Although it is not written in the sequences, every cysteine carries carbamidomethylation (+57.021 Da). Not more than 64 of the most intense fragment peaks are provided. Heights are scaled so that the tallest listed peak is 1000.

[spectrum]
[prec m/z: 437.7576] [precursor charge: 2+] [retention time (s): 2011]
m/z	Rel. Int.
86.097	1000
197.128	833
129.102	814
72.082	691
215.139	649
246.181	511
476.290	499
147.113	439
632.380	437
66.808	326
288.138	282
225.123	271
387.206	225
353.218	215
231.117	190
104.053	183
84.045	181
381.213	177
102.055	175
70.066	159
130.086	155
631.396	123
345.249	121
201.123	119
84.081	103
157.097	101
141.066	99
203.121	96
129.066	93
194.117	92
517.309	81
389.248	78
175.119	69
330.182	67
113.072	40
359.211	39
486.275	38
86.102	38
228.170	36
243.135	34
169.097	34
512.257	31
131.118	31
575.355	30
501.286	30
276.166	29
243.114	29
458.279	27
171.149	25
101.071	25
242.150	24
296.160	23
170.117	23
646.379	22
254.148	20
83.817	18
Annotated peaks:
y1 147.113
y2 246.181
y3 345.249
y4 476.290
y5 575.355
y6 632.380
b2 243.135
y1-H2O 129.102
y1-NH3 130.086
y2-H2O 228.170
y4-H2O 458.279
b2-H2O 225.123
b4-H2O 381.213
b5-H2O 512.257
a1 102.055
a2 215.139
int GV 157.097
int VM-CO 203.121
int VM 231.117
int GVM 288.138
int VMV 330.182
int GVMV 387.206
immonium V 72.082
immonium E-H2O 84.045
immonium K-NH3 84.081
immonium L/I 86.097
immonium M 104.053
Assignment: ELGVMVVK 0.99
Modifications: none
Chemical formula: C39H71N9O11S
Calculated monoisotopic mass: 873.4994 Da
Mass error: +1.5 ppm
Intensity explained: 73%
Backbone bonds with an ion: 6 of 7
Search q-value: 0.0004
Protein's organism: Caulobacter vibrioides
Residues the ladder does not order: E1-L2

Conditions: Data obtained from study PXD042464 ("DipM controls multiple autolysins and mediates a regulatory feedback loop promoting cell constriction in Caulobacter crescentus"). organism=Caulobacter vibrioides. Conditions of this sample: strain: NA1000 derivative; material: cells; extract: anti-FLAG co-immunoprecipitation after formaldehyde crosslinking. The proteins were cleaved with trypsin. Acquisition details: instrument Q Exactive Plus, fragmentation HCD.